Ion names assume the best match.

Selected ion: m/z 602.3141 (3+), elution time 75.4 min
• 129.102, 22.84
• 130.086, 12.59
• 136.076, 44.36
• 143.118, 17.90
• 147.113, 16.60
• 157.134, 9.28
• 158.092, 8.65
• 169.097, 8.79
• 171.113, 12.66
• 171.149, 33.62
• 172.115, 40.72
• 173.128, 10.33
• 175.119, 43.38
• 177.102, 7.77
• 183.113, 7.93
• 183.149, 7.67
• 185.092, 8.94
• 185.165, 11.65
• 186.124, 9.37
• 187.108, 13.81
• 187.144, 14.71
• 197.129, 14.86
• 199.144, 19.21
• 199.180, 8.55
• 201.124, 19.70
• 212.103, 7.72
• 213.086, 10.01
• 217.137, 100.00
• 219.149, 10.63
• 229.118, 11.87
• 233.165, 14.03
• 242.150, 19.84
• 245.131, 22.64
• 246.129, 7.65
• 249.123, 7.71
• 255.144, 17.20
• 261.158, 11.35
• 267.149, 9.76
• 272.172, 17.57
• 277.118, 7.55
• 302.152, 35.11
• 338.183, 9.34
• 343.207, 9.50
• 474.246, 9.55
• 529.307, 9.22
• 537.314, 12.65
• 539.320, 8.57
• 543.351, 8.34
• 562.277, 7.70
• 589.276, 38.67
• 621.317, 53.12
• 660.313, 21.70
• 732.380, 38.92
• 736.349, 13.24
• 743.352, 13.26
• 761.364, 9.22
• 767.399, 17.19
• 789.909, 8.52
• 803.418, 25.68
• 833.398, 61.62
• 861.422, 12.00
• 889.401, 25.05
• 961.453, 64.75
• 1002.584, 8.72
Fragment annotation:
* 175.12 = y1 +R
* 562.28 = y4 +NC(+57.02)L
* 338.18 = y5(2+) +L
* 732.38 = y6 +G
* 803.42 = y7 +A
* 343.21 = b3 +RSV
* 474.25 = b4 +M
* 589.28 = b5 +D
* 660.31 = b6 +A
* 761.36 = b7 +T
* 158.09 = y1-NH3
* 229.12 = b4-NH3(2+)
* 743.35 = b7-H2O
* 242.15 = int. IAG
ID: RSVMDATQIAGLNC(+57.02)LR
Conf.: good
Chemical formula: C73H129N25O24S2 | Monoisotopic mass: 1803.9084 Da | Precursor mass error: +6.7 ppm | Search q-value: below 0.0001 | Residues the ladder does not order: R1-V3, Q8-I9, N13-L15

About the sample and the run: Sample organism: Homo sapiens. Recorded for this sample: strain: MO3.13 oligodendroglial cell line; material: cells; treatment: untreated control; medium: DMEM high glucose with 10% FBS. Proteins were cut into peptides with trypsin. For these measurements the instrument was Q Exactive and fragmentation was done by HCD.